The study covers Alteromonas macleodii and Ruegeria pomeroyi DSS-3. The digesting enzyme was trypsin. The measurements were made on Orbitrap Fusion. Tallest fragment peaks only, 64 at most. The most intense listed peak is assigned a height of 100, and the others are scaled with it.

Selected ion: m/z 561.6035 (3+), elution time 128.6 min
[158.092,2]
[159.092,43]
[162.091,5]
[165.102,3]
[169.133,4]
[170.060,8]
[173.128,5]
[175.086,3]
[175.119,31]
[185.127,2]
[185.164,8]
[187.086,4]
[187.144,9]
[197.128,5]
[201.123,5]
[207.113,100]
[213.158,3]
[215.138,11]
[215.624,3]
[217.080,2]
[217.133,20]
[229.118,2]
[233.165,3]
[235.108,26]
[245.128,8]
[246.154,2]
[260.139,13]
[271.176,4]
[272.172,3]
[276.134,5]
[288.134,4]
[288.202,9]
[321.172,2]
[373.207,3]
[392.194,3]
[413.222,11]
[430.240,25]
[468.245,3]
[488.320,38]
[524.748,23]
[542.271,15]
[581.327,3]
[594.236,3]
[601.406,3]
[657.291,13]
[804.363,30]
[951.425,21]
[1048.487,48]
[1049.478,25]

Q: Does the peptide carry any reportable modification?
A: No, none to report.

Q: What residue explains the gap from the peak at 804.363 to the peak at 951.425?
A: Here the gap is 147.062, a match for phenylalanine (F) with its residue mass of 147.068.

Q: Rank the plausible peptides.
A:
1. SFLTWPFFDETHR | near certain, 99%

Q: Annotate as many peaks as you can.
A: y1-NH3 (158.09); imm(W) (159.09); y1 (175.12); int LT-CO (187.14); int LT-H2O (197.13); y3^2 (207.11); int LT (215.14); int PF-CO (217.13); b2 (235.11); int PF (245.13); int TW-CO (260.14); int TW (288.13); int PFF (392.19); y3 (413.22); y8^2 (524.75); y4 (542.27); y5 (657.29); y6 (804.36); y7 (951.43); y8 (1048.49)